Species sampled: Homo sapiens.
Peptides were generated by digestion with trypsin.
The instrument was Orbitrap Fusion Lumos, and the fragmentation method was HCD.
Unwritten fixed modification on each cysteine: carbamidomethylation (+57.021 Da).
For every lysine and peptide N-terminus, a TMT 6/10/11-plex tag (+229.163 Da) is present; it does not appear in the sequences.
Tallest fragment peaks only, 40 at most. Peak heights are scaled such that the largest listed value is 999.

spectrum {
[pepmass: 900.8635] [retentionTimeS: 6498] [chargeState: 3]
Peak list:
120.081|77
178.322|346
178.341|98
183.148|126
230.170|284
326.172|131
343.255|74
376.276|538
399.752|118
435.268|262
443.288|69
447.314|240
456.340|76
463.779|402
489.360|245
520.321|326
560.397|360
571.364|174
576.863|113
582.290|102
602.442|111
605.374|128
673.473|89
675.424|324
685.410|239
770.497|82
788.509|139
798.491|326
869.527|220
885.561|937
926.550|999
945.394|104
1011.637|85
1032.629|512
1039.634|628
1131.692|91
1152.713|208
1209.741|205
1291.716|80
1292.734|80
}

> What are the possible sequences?
LIN(+0.98)GGIAGLIGVTCVFPIDLAK
Conf.: 0.99
Alternatives: n/a

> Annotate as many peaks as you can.
926.550 (b8), 885.561 (y6), 1039.634 (b9), 376.276 (y1), 1032.629 (y7), 560.397 (y3), 798.491 (b6), 675.424 (y4), 230.170 (whole tag), 447.314 (y2), 685.410 (b5), 869.527 (b7), 1152.713 (b10), 1209.741 (b11), 571.364 (b3), 788.509 (y5), 326.172 (internal PID), 1131.692 (y8), 1011.637 (a9), 770.497 (y5-H2O), 1291.716 (y9), 120.081 (immonium F), 456.340 (b2), 343.255 (b1), 443.288 (y6(2+))

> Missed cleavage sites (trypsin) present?
Count: 0.

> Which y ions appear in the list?
y1, y2, y3, y4, y5, y6, y7, y8 and y9.